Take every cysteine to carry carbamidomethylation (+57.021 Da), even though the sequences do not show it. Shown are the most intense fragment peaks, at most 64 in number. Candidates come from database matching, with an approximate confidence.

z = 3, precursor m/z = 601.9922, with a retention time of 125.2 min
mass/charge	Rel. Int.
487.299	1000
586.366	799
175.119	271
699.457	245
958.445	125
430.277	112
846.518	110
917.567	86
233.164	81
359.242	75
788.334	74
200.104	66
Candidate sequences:
1. SGGESQELVAFIVGAALR | 0.99
Modified residues: none; Molecular formula: C79H130N22O26; Theoretical neutral mass: 1802.9527 Da; Backbone bonds with an ion: 9 of 17; Observed mass: 1802.955 Da
Explained peaks: y1 at 175.119; internal-GAA at 200.104; y3 at 359.242; y4 at 430.277; y5 at 487.299; y6 at 586.366; y7 at 699.457; b8 at 788.334; y8 at 846.518; y9 at 917.567; b10 at 958.445

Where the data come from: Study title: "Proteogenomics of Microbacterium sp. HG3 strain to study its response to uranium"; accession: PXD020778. Taxon: Microbacterium sp. Conditions of this sample: strain: HG3. For digestion, trypsin was used. Mass spectrometer used: Q Exactive HF.